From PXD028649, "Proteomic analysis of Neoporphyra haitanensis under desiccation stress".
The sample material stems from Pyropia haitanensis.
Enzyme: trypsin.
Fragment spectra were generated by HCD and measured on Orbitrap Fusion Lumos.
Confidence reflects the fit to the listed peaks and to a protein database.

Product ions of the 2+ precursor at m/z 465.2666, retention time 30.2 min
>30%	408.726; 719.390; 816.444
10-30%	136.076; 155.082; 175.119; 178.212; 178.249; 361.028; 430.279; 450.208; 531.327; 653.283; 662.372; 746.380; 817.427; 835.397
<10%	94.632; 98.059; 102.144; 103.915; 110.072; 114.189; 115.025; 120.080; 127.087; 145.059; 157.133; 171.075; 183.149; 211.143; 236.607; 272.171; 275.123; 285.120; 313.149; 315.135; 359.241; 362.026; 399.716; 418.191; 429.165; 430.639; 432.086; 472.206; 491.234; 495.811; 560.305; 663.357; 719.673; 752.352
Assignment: LPGMTALAR
Probability correct: 99%
Formula: C40H72N12O11S; Calculated monoisotopic mass: 928.5164 Da; Matched intensity: 53%; Bonds covered: 7 of 8; Observed mass: 928.519 Da; Order not shown by the fragments: L7-A8
Peak annotations: int PG-CO at 127.09, int PG at 155.08, y1 at 175.12, a2 at 183.15, b2 at 211.14, y3 at 359.24, y8-H2O++ at 399.72, y8++ at 408.73, y4 at 430.28, y5 at 531.33, y6 at 662.37, y7 at 719.39, y8 at 816.44